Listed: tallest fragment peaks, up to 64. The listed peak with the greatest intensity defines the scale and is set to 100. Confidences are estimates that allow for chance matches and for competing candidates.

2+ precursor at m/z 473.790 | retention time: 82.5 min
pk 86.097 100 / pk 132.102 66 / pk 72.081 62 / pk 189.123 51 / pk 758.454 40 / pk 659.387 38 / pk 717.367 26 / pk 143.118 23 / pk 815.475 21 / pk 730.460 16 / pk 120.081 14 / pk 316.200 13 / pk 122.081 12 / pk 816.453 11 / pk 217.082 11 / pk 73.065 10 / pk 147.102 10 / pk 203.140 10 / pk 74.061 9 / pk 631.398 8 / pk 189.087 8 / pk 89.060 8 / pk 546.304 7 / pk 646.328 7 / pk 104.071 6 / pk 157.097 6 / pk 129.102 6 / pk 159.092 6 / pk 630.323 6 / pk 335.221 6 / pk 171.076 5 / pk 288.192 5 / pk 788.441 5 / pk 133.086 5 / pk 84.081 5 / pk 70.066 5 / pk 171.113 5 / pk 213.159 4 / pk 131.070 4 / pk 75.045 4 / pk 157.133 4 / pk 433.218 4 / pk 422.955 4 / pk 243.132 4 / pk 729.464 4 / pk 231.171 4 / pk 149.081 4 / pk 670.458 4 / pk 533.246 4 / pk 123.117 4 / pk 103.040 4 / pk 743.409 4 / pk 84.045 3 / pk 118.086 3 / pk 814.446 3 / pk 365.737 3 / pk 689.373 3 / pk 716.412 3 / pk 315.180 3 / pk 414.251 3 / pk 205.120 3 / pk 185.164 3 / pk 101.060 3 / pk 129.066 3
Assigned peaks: 132.102 y1 | 189.123 y2 | 288.192 y3 | 670.458 y6 | 433.218 b3 | 546.304 b4 | 659.387 b5 | 758.454 b6 | 815.475 b7 | 171.113 y2-H2O | 730.460 a6 | 129.102 int. VG-CO | 157.097 int. VG | 185.164 int. IV-CO | 213.159 int. IV | 72.081 imm. V | 84.045 imm. E-H2O | 86.097 imm. L/I | 120.081 imm. F
ID: FERLIVGL
Confidence: very high
Modified residues: none; Calculated mass: 945.5648 Da; Bonds covered: 6 of 7; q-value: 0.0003; Taxon: Homo sapiens
Likely also present: TDWKVIAI (2+, m/z 473.28): 203.140 y2 | 217.082 b2 | 630.323 b5 | 729.464 y6 | 743.409 b6 | 814.446 b7

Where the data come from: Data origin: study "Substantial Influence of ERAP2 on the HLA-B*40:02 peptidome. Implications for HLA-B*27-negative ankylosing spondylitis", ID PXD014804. The sample comes from Homo sapiens. Sample details: strain: HMy2.C1R transfected with HLA-B*40:02; material: B lymphoblastoid cells; extract: HLA class I-bound peptides (W6/32 immunoaffinity, acid elution). These are peptides measured without any protease digest. Spectra from Q Exactive, fragmentation method HCD.